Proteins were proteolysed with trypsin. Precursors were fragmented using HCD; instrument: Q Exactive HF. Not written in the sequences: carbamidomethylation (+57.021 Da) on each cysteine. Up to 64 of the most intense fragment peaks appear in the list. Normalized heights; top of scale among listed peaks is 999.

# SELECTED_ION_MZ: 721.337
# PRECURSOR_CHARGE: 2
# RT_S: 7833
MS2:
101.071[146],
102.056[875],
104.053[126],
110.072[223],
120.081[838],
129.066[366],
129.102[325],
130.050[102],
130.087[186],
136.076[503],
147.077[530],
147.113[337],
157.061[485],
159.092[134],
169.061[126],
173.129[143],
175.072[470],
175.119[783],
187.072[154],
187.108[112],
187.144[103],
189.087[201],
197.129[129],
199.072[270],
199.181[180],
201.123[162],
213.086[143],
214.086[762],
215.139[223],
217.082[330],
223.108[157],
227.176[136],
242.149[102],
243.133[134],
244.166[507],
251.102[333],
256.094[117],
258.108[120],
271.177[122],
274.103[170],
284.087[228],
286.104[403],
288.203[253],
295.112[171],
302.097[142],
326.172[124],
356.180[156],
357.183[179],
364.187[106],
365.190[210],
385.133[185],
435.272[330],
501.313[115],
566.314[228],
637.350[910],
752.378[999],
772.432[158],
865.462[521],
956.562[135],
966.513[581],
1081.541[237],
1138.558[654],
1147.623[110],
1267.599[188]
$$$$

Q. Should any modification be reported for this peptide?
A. Modifications to report: none.

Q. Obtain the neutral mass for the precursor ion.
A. 1440.659 Da, i.e. (m/z − 1.00728) × 2.

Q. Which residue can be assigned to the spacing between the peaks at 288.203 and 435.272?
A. Taking the difference yields 147.069, in agreement with phenylalanine (F), residue mass 147.068.

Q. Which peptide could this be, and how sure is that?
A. SSEGDTLDAMFLR (99%)

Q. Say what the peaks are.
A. 102.056 is Imm-E; 104.053 is Imm-M; 120.081 is Imm-F; 147.077 is a2; 157.061 is b2-H2O; 169.061 is int EG-H2O; 175.072 is b2; 175.119 is y1; 187.072 is int EG; 187.144 is int TL-CO; 189.087 is int SE-CO; 197.129 is int TL-H2O; 199.072 is int SE-H2O; 215.139 is int TL; 217.082 is int SE; 256.094 is int SEG-H2O; 271.177 is y2-NH3; 274.103 is int SEG; 284.087 is int EGD-H2O; 286.104 is b3-H2O; 288.203 is y2; 302.097 is int EGD; 435.272 is y3; 566.314 is y4; 637.350 is y5; 752.378 is y6; 865.462 is y7; 966.513 is y8; 1081.541 is y9; 1138.558 is y10; 1267.599 is y11

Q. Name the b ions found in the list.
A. b2.

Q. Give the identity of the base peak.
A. The peak at m/z 752.378 is y6: the last 6 residues (DAMFLR), charge 1+.

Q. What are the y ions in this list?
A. y1, y2, y3, y4, y5, y6, y7, y8, y9, y10 and y11.

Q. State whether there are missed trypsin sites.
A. Missed sites: 0.